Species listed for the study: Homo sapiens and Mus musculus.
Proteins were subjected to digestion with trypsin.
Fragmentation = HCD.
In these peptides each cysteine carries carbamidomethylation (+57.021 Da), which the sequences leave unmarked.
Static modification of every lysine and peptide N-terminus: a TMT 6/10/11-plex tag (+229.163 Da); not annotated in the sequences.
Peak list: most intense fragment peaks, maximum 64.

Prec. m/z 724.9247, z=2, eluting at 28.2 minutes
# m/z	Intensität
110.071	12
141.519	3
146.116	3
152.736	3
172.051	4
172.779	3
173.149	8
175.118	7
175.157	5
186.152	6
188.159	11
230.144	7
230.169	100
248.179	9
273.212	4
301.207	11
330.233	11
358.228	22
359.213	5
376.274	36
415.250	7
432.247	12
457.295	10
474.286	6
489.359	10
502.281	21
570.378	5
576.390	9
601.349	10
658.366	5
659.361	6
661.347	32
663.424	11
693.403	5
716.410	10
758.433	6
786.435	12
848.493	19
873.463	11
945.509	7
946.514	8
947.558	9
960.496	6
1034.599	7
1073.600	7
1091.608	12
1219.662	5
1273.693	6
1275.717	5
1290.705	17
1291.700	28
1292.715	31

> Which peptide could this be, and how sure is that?
QGSVGQSSLK (firm)

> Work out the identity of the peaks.
cleaved tag	230.169
y1	376.274
b1	358.228
b3	502.281
y6	848.493
b6	786.435
y9	1091.608
b7	873.463
a1	330.233
y4	663.424
y2	489.359
b4	601.349
precursor-NH3++	716.410
y3	576.390
y7	947.558
b2	415.250
y8	1034.599
y7++	474.286
a6	758.433
b8	960.496
b5	658.366

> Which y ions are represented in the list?
y1, y2, y3, y4, y6, y7, y8 and y9.